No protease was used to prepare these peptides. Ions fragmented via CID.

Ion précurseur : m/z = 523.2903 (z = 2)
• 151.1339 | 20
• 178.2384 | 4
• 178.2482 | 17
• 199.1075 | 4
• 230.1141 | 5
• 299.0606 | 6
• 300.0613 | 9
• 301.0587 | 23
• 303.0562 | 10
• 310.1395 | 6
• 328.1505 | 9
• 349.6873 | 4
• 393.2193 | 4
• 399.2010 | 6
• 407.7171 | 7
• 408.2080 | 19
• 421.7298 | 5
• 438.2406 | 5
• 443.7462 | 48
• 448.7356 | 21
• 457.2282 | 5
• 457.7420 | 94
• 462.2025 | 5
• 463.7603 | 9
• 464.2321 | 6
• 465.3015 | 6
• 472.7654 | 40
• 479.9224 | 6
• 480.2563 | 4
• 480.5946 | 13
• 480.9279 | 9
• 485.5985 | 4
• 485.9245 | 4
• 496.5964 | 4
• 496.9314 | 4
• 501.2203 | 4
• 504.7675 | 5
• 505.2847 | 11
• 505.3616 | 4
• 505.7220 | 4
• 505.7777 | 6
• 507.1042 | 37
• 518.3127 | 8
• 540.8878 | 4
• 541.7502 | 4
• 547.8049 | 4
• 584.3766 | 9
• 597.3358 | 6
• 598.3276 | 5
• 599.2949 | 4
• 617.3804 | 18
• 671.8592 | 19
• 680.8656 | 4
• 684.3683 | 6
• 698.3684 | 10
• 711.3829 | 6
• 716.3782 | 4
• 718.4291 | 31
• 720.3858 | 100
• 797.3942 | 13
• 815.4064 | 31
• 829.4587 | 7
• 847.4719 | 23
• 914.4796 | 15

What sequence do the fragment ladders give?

For precursor m/z 523.2903 and charge 2+: neutral mass 1044.566 Da.

y series read C-terminus first; origin at water plus a proton (19.018):
y? 518.3127: +499.2949 = a gap that this step does not resolve
y? 617.3804: +99.0677 = V
y? 718.4291: +101.0487 = T
y? 847.4719: +129.0428 = E
From the final y ion to the whole peptide (MH+): 198.10 = possibly P + T (order not shown)

The b series is read from the N-terminus and starts from a proton (1.007):
b2 199.1075: +198.1002 = possibly P + T (order not shown)
b3 328.1505: +129.0430 = E
b? 684.3683: +356.2178 = a gap that this step does not resolve
b? 815.4064: +131.0381 = M
b? 914.4796: +99.0732 = V
Interval from the last b ion to the full peptide (MH+ less H2O): 113.08 = L/I

Joining the ladders at b 684.3683 and y 518.3127: 156.10 = R

That gives [gap 198.1002]ETVRMVL; these steps do not settle the rest. Leu and Ile weigh the same, so both are written L.

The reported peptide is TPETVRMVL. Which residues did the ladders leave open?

TP weighs 198.100, for the gap of 198.1002.
Whole peptide: calculated 1044.564 Da, measured 1044.566.

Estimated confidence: high, 99%
Peak assignments:
b2	199.1075
b3-H2O	310.1395
b3	328.1505
b7-H2O^2	399.2010
b7^2	408.2080
b8-H2O^2	448.7356
b8^2	457.7420
y8-H2O^2	463.7603
y8^2	472.7654
y4	518.3127
y5	617.3804
b6	684.3683
y6	718.4291
b7-H2O	797.3942
b7	815.4064
y7-H2O	829.4587
y7	847.4719
b8	914.4796